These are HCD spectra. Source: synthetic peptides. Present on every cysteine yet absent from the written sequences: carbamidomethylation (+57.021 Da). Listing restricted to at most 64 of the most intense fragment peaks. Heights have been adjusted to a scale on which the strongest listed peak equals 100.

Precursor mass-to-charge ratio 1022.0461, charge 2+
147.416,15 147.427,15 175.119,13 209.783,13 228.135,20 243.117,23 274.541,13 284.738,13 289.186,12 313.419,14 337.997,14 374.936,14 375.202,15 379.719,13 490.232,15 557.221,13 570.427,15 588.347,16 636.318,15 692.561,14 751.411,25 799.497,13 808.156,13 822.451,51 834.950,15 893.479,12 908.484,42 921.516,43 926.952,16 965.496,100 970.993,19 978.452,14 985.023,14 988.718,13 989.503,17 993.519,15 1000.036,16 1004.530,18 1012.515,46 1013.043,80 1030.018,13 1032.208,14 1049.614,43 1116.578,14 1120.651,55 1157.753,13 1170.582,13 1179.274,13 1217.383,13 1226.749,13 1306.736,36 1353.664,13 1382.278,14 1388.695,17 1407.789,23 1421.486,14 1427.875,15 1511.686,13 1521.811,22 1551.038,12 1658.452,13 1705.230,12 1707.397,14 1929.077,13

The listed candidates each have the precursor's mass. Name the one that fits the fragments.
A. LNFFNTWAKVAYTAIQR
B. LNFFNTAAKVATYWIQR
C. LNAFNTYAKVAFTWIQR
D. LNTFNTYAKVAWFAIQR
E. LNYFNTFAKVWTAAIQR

Option A, LNFFNTWAKVAYTAIQR. Matched b and y ions stand at 16 for A, 10 for B, 4 for C, 4 for D and 4 for E.

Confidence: 99%
Assigned peaks: 175.119 = y1 | 588.347 = y5 | 751.411 = y6 | 822.451 = y7 | 921.516 = y8 | 1049.614 = y9 | 1120.651 = y10 | 1306.736 = y11 | 1407.789 = y12 | 1521.811 = y13 | 834.950 = y14^2 | 908.484 = y15^2 | 965.496 = y16^2 | 228.135 = b2 | 375.202 = b3 | 636.318 = b5 | 1013.043 = precursor-18^2